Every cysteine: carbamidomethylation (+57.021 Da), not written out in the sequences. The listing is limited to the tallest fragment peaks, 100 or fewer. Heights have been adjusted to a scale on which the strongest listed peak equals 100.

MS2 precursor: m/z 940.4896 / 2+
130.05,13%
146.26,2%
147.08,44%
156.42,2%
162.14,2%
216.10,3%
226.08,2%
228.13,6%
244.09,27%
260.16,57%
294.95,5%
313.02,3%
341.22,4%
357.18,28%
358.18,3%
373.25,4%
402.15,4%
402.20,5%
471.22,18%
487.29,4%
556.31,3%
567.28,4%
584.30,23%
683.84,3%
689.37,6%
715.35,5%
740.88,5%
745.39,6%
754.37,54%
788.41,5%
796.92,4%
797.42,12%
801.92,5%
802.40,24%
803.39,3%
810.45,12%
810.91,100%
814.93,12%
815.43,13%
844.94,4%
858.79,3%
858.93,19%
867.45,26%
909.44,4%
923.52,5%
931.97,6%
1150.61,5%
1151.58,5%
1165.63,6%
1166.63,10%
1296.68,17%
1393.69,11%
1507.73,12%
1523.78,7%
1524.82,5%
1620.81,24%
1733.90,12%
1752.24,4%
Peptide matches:
1) NEINIMNQLSHVNLIQ (prob. 99%)
Neutral mass: 1878.965 Da; Residues whose order the peaks leave open: N1-E2, N7-Q8, S10-V12
Matched peaks: y1 at 147.08, y2 at 260.16, y3 at 373.25, y4 at 487.29, y7 at 810.45, y8 at 923.52, y10 at 1165.63, y11 at 1296.68, y13 at 1523.78, b2 at 244.09, b3 at 357.18, b4 at 471.22, b5 at 584.30, b6 at 715.35, b12 at 1393.69, b13 at 1507.73, b13^2 at 754.37, b14 at 1620.81, b14^2 at 810.91, b15 at 1733.90, b15^2 at 867.45, y1-NH3 at 130.05, b2-H2O at 226.08, b5-NH3 at 567.28, b14-NH3^2 at 802.40, b15-NH3^2 at 858.93, a2 at 216.10, a5 at 556.31, precursor-NH3^2 at 931.97, internal-IN at 228.13, internal-INI at 341.22

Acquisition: Sample from Homo sapiens. Fragmentation = HCD.